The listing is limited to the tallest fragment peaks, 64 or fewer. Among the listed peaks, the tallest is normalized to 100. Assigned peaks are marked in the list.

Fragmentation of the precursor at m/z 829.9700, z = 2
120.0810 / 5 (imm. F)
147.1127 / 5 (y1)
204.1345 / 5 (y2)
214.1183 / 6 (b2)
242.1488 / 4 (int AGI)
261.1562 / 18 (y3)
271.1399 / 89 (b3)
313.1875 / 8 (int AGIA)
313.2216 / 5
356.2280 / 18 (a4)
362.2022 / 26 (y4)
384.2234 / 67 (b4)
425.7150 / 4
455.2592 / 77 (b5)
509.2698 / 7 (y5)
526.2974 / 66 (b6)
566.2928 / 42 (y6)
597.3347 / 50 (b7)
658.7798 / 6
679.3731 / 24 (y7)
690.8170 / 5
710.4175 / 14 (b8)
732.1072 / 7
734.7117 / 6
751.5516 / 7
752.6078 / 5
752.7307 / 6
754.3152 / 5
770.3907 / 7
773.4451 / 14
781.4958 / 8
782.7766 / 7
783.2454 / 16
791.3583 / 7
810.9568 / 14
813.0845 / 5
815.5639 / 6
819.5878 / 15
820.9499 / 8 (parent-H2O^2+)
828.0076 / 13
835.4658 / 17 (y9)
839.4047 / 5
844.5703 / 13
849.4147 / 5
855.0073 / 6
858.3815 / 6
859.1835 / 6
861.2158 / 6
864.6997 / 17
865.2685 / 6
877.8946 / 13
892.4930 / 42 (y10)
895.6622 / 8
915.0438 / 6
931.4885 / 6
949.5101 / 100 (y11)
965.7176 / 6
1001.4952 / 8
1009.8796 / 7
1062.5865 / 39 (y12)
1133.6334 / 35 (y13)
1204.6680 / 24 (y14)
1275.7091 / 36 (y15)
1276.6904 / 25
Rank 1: (carb)-VAGIAAALGGGVLGFTGGK
Certainty: very high, 99%
Modified residues: carbamylation on the N-terminus; Monoisotopic mass: 1657.9152 Da; Mass error: +6.2 ppm; Share of listed intensity explained: 73%; Backbone bonds with an ion: 16 of 18; Organism: Homo sapiens; Measured neutral mass: 1657.925 Da

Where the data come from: Source species: Homo sapiens. Sample conditions: run type: fraction series; strain: HEK293; material: cells; fraction: 10. Cleavage enzyme: trypsin. The fragmentation method was HCD.